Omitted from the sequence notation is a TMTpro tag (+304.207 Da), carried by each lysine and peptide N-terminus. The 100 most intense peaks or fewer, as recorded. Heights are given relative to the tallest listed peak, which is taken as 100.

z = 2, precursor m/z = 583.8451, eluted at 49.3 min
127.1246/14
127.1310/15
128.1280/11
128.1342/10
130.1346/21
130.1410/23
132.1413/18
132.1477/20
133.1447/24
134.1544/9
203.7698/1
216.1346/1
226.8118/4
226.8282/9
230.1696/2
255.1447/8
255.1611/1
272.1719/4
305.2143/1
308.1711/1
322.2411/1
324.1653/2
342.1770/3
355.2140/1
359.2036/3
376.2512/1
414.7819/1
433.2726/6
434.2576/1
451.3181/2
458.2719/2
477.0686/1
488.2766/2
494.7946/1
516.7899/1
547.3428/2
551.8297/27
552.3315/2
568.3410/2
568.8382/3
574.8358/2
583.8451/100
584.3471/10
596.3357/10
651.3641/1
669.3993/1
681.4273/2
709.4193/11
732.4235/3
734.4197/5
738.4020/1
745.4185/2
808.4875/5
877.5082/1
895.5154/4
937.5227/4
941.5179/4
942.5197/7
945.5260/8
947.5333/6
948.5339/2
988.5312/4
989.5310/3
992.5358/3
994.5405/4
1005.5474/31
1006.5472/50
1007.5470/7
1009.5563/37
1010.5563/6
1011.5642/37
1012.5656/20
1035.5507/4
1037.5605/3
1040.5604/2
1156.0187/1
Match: QYLVSPR
Conf.: confident, 98%
PTMs: only the fixed ones; Chemical formula: C47[13C]7H88N12[15N]2O14; Precursor error: -2.0 ppm; Bonds covered: 5 of 6; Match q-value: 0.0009; Species: Bdellovibrio bacteriovorus; Order not fixed by the main ion series: P6-R7
Fragment assignments: 272.1719 (y2) | 359.2036 (y3) | 458.2719 (y4) | 734.4197 (y6) | 433.2726 (b1) | 596.3357 (b2) | 709.4193 (b3) | 808.4875 (b4) | 895.5154 (b5) | 255.1447 (y2-NH3) | 342.1770 (y3-NH3) | 877.5082 (b5-H2O) | 568.3410 (a2) | 681.4273 (a3) | 574.8358 (prec-H2O++) | 583.8451 (prec++) | 305.2143 (intact tag) | 127.1246 (reporter ion) | 127.1310 (reporter ion) | 128.1280 (reporter ion) | 128.1342 (reporter ion) | 130.1346 (reporter ion) | 130.1410 (reporter ion) | 132.1413 (reporter ion) | 132.1477 (reporter ion) | 133.1447 (reporter ion) | 134.1544 (reporter ion) | 584.3471 (prec++ M+1)

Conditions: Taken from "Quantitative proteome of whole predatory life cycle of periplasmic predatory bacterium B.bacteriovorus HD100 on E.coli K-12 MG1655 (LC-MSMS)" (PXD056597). The sample comes from Bdellovibrio bacteriovorus HD100. Experimental condition: strain: HD100 and K-12 MG1655; material: cell pellet; genotype: wild type; medium: Ca/HEPES buffer. Proteolysis was carried out with trypsin. What were the spectra measured on? Orbitrap Fusion Lumos.